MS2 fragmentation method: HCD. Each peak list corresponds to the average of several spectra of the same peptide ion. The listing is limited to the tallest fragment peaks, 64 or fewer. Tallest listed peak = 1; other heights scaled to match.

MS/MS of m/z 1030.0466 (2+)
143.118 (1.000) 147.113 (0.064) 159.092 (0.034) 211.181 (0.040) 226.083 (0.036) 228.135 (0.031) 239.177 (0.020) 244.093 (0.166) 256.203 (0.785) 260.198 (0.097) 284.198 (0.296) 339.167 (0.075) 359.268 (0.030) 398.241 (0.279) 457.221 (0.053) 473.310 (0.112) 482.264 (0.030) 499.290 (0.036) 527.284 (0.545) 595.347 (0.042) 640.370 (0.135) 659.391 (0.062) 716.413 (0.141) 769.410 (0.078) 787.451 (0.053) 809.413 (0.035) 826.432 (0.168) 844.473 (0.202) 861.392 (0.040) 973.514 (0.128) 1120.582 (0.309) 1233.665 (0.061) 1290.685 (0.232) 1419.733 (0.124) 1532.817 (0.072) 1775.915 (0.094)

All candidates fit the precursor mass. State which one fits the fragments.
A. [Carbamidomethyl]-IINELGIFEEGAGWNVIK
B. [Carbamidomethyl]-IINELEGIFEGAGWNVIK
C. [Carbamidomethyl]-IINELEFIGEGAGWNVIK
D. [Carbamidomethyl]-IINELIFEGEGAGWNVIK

Result: B, [Carbamidomethyl]-IINELEGIFEGAGWNVIK.

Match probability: 99%
Peak identities: 143.118 = a(1)+ | 256.203 = a(2)+ | 527.284 = b(4)+ | 1120.582 = y(10)+ | 284.198 = b(2)+ | 398.241 = b(3)+ | 1290.685 = y(12)+ | 844.473 = y(8)+ | 826.432 = b(7)+ | 244.093 = internal-NE | 716.413 = y(6)+ | 640.370 = b(5)+ | 973.514 = y(9)+ | 1419.733 = y(13)+ | 473.310 = y(4)+ | 260.198 = y(2)+ | 1775.915 = y(16)+ | 769.410 = b(6)+ | 1532.817 = y(14)+ | 147.113 = y(1)+ | 659.391 = y(5)+ | 1233.665 = y(11)+ | 457.221 = internal-GWNV | 787.451 = y(7)+ | 226.083 = internal-NE-H2O | 499.290 = a(4)+ | 809.413 = b(7)-NH3+ | 159.092 = W immonium | 228.135 = internal-IN | 359.268 = y(3)+